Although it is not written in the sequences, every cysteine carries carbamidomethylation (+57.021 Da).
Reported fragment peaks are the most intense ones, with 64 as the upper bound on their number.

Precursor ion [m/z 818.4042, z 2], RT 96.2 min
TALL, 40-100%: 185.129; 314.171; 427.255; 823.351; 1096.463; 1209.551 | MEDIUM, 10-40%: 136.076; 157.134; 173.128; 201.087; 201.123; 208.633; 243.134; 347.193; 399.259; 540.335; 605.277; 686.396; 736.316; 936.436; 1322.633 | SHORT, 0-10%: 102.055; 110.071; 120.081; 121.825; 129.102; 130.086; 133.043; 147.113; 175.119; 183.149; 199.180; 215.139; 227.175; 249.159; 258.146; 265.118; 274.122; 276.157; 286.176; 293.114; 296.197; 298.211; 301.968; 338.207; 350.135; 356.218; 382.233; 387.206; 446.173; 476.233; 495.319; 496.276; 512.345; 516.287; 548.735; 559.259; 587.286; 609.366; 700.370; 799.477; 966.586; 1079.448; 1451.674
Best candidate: LAELLCLSMEEAEK (secure)
Modifications: only the fixed ones
Monoisotopic mass: 1634.7895 Da
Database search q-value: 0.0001
Neutral mass: 1634.794 Da
Peak assignments: 102.055 is immonium E, 129.102 is y1-H2O, 130.086 is y1-NH3, 133.043 is immonium C(cam), 147.113 is y1, 157.134 is a2, 173.128 is LS-CO internal, 185.129 is b2, 199.180 is LL-CO internal, 201.087 is AE internal, 201.123 is LS internal, 215.139 is EL-CO internal, 227.175 is LL internal, 243.134 is EL internal, 258.146 is y2-H2O, 274.122 is LC internal, 276.157 is y2, 286.176 is a3, 314.171 is b3, 338.207 is ELL-H2O internal, 347.193 is y3, 356.218 is ELL internal, 387.206 is LLC internal, 399.259 is a4, 427.255 is b4, 476.233 is y4, 512.345 is a5, 540.335 is b5, 548.735 is y9^2, 605.277 is y5, 700.370 is b6, 736.316 is y6, 823.351 is y7, 936.436 is y8, 1096.463 is y9, 1209.551 is y10, 1322.633 is y11, 1451.674 is y12

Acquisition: The sample was prepared from Arabidopsis thaliana. Atlas of the proteome and phosphoproteome of 30 tissues of Arabidopsis thaliana Col-0, with protein complex profiling by size-exclusion chromatography in leaf, flower and root, and a seed protein chase experiment with cycloheximide or MG132 over 8 to 24 h. Each sample was deeply fractionated offline, so runs are fractions of samples. Digestion of the proteins employed trypsin. The instrument was Q Exactive HF, and the fragmentation method was HCD.